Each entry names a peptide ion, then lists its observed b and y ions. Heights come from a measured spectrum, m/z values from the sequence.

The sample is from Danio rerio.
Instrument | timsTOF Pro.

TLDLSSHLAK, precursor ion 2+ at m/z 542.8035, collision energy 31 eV
215.139 14 b2
218.150 17 y2
330.166 29 b3
331.234 18 y3
443.250 16 b4
468.293 23 y4
555.325 34 y5
617.314 13 b6
642.357 62 y6
754.373 12 b7
755.441 33 y7
867.457 8 b8
870.468 100 y8
938.494 11 b9
983.552 8 y9

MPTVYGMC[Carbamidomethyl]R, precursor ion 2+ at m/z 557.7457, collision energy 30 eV
330.148 65 b3
335.150 31 y2
429.217 22 b4
466.190 30 y3
523.212 100 y4
592.280 22 b5
686.275 19 y5
785.343 49 y6
886.391 44 y7
983.444 16 y8

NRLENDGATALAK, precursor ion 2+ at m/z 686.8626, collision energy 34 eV
218.150 74 y2
271.151 100 b2
331.234 82 y3
384.235 69 b3
402.271 58 y4
503.319 15 y5
513.278 61 b4
574.356 67 y6
627.321 49 b5
631.377 56 y7
742.348 27 b6
746.404 40 y8
799.369 27 b7
860.447 27 y9
870.406 67 b8
971.454 66 b9
989.490 12 y10
1042.491 56 b10
1155.575 28 b11
1226.612 21 b12

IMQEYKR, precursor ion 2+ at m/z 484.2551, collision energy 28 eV
245.132 10 b2
303.214 11 y2
373.190 9 b3
466.277 14 y3
595.320 57 y4
723.378 100 y5
854.419 7 y6

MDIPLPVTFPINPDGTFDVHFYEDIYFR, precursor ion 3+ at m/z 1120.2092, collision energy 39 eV
360.159 100 b3
457.212 52 b4
485.251 40 y3
570.296 15 b5
667.348 69 b6
713.362 75 y5
766.417 78 b7
867.464 55 b8
1010.957 31 y16++
1014.533 14 b9
1104.046 62 b20++
1111.586 57 b10
1173.047 49 y19++
1246.582 58 y20++
1297.105 72 y21++
1323.633 62 b23++
1395.166 18 y23++
1451.708 69 y24++
1500.234 15 y25++